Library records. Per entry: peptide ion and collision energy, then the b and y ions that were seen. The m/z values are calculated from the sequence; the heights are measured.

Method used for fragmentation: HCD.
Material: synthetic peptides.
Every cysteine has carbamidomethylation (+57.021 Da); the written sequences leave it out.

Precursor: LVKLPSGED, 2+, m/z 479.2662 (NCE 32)
    134.04/31 = y1
    213.16/15 = b2
    263.09/2 = y2
    320.11/3 = y3
    341.25/7 = b3
    407.14/5 = y4
    454.34/17 = b4
    504.19/100 = y5
    551.39/1 = b5
    617.28/18 = y6
    638.42/1 = b6
    695.45/5 = b7
    745.37/63 = y7
    824.49/2 = b8
    844.44/17 = y8

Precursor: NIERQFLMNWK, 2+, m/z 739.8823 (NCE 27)
    147.11/35 = y1
    228.13/7 = b2
    333.19/53 = y2
    447.24/35 = y3
    451.25/4 = b7++
    513.28/5 = b4
    516.77/5 = b8++
    561.80/18 = y8++
    573.79/11 = b9++
    578.28/28 = y4
    626.32/5 = y9++
    641.34/6 = b5
    666.83/15 = b10++
    682.86/11 = y10++
    691.36/15 = y5
    788.40/23 = b6
    838.43/8 = y6
    901.49/49 = b7
    966.49/7 = y7
    1032.53/68 = b8
    1146.57/100 = b9
    1251.63/4 = y9
    1332.65/36 = b10

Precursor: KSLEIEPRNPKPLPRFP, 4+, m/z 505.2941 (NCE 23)
    116.07/12 = y1
    258.65/3 = y4++
    263.14/6 = y2
    350.70/9 = b6++
    363.72/50 = y6++
    431.58/41 = b11+++
    440.26/81 = y11+++
    458.26/19 = b4
    463.93/12 = b12+++
    501.63/69 = b13+++
    516.29/62 = y4
    520.97/16 = y13+++
    534.30/31 = b9++
    563.99/3 = y14+++
    571.34/28 = b5
    582.82/12 = b10++
    601.68/19 = y15+++
    629.38/9 = y5
    630.69/88 = y16+++
    646.87/41 = b11++
    659.89/3 = y11++
    700.39/31 = b6
    726.43/100 = y6